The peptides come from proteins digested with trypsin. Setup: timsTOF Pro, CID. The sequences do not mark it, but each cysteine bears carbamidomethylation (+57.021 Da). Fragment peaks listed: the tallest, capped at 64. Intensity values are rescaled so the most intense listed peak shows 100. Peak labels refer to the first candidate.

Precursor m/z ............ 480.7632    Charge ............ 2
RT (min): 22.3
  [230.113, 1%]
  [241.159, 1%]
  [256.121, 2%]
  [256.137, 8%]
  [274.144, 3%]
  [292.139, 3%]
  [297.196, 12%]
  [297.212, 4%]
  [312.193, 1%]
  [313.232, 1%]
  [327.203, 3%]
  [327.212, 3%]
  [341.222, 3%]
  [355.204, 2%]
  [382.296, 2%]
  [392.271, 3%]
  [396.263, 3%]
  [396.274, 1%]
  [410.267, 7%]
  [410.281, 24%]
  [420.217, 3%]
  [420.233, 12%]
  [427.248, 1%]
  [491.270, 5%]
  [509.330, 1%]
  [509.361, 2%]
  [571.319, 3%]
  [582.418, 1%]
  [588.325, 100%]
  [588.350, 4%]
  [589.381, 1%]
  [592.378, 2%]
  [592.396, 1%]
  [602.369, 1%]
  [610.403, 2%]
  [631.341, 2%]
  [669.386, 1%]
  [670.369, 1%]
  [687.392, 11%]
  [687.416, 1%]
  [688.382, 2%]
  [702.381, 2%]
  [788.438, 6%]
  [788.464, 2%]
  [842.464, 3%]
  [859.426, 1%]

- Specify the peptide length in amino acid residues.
  The peptide has 9 residues.

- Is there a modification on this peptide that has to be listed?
  None to report.

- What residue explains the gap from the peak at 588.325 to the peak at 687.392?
  It works out to 99.067, which fits valine (V) (residue mass 99.068).

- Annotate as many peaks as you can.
  b3-H2O at 256.137, b3 at 274.144, y2 at 292.139, int(PAK) at 297.196, b4-H2O at 355.204, int(VPAK) at 396.263, int(PAKL) at 410.281, y3 at 420.233, y4 at 491.270, y5 at 588.325, y6-NH3 at 670.369, y6 at 687.392, y7 at 788.438, y8-NH3 at 842.464

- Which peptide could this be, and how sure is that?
  - TATVPAKLC (prob. 0.99)

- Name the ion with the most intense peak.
  The signal at m/z 588.325 corresponds to y5, namely the last 5 residues (PAKLC), charge 1+.

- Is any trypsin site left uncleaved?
  The peptide has 1, after K7.